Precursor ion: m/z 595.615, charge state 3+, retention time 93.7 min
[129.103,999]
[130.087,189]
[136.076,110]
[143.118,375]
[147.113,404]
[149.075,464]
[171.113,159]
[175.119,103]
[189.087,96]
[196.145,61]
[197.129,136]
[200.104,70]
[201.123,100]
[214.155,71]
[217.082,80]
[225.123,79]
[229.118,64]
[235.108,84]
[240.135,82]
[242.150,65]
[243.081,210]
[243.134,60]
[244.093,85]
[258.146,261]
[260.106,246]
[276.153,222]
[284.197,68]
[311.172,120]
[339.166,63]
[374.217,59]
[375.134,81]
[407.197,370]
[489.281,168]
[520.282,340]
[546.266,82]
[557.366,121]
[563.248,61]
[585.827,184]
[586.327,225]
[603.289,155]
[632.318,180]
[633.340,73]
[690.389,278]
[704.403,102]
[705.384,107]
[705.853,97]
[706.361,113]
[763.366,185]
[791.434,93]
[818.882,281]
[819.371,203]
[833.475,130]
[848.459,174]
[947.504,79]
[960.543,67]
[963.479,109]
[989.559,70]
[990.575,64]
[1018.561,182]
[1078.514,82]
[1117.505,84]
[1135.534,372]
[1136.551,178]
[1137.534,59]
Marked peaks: 147.113 y1+ +K, 276.153 y2+ +E, 407.197 y3+ +M, 520.282 y4+ +L, 690.389 y6+ +GL, 791.434 y7+ +T, 848.459 y8+ +G, 963.479 y9+ +D, 1078.514 y10+ +D, 1135.534 y11+ +G, 632.318 y12++ +K, 705.853 y13++ +F, 763.366 y14++ +D, 260.106 b2+ +MQ, 375.134 b3+ +D, 129.103 y1-H2O+, 130.087 y1-NH3+, 258.146 y2-H2O+, 818.882 y15-NH3++, 243.081 b2-NH3+, 143.118 int(GL-CO), 171.113 int(GL), 244.093 int(QD), 284.197 int(GLL), 706.361 y13++ M+1
Best candidate: MQDFKGDDGTGLLMEK
Conf.: secure, 99%
Mods: none
Formula: C75H121N19O27S2
Share of listed intensity explained: 58%
Bonds covered: 13 of 15
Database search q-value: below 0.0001
Order taken from the database: M1-Q2, G11-L12

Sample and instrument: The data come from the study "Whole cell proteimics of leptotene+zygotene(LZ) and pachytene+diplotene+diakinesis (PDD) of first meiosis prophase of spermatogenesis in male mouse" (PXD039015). organism=Mus musculus. Peptides were generated by digestion with trypsin. Instrument used: Q Exactive Plus. Fragmentation used: HCD.